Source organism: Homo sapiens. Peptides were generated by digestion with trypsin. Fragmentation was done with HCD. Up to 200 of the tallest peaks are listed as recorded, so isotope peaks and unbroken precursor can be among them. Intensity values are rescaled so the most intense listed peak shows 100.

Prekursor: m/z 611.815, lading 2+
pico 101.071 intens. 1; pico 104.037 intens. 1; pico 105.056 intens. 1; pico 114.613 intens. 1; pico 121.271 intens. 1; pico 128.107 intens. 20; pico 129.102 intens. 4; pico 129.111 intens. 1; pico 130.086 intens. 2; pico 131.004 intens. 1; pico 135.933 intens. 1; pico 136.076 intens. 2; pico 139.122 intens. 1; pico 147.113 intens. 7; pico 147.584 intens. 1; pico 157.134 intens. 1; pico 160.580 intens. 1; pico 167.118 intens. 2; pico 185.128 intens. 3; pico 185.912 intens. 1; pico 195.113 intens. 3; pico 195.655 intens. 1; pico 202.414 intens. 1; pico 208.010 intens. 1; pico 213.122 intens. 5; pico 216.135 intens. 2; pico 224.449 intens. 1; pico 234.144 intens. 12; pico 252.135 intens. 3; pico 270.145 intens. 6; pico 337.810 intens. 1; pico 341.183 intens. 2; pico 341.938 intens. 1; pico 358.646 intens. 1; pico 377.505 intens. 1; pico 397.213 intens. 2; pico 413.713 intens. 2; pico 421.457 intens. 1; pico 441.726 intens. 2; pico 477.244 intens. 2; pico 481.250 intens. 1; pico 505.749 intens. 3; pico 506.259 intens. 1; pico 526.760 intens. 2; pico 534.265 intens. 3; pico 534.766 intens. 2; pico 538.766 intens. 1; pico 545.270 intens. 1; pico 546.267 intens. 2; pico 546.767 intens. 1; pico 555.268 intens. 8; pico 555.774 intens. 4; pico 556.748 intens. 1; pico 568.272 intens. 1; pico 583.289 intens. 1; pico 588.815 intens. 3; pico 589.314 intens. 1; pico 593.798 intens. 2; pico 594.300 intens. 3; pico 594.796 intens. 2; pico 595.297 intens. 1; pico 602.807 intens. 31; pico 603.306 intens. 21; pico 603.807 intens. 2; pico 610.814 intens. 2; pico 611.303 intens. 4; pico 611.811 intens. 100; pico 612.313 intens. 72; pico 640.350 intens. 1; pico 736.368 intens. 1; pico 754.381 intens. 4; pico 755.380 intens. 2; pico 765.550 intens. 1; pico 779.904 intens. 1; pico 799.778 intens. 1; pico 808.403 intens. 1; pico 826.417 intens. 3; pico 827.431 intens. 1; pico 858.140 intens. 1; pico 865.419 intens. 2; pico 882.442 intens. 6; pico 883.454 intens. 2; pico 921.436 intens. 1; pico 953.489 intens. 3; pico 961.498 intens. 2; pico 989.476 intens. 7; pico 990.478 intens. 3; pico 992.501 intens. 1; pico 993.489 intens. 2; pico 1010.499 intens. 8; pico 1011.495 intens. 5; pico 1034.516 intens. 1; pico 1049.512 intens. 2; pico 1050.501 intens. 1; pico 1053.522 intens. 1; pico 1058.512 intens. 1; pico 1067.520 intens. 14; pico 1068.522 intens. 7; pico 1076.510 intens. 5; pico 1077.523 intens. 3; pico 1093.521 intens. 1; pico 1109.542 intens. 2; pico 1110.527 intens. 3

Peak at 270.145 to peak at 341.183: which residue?
The step is 71.038; alanine (A) has residue mass 71.037 and matches it.

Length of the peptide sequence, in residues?
Residues: 11.

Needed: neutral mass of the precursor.
1221.615 Da, calculated as (m/z − 1.00728) × 2.

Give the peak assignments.
y1 (147.113) | y2 (234.144) | y3 (397.213) | y5 (640.350) | y6 (754.381) | y7 (882.442) | y7++ (441.726) | y8 (953.489) | y8++ (477.244) | y9 (1010.499) | y9++ (505.749) | y10 (1067.520) | y10++ (534.265) | b2 (213.122) | b3 (270.145) | b4 (341.183) | b6 (583.289) | b8 (826.417) | b8++ (413.713) | b9 (989.476) | b10 (1076.510) | b10++ (538.766) | y1-H2O (129.102) | y1-NH3 (130.086) | y2-H2O (216.135) | y6-H2O (736.368) | y7-NH3 (865.419) | y9-H2O (992.501) | y9-NH3 (993.489) | y10-H2O (1049.512) | y10-NH3 (1050.501) | b2-H2O (195.113) | b3-H2O (252.135) | b8-H2O (808.403) | b10-H2O (1058.512) | a1 (128.107) | a2 (185.128) | precursor-H2O++ (602.807) | precursor++ (611.811) | imm Q (101.071) | imm Y (136.076) | a1 isotope (129.111) | y10++ isotope (534.766) | precursor-H2O++ isotope (603.306) | precursor-H2O++ 2nd isotope (603.807) | precursor++ isotope (612.313) | y6 isotope (755.380) | b9 isotope (990.478) | y9 isotope (1011.495) | y10 isotope (1068.522)

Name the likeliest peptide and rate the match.
[Acetyl]-IGGAQNRSYSK (99%)

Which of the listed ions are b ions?
b2, b3, b4, b6, b8, b9 and b10.

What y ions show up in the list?
y1, y2, y3, y5, y6, y7, y8, y9 and y10.

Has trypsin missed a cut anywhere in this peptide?
Missed after R7; count 1.

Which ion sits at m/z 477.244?
m/z 477.244 is labelled y8++, which refers to the last 8 residues (AQNRSYSK), charge 2+.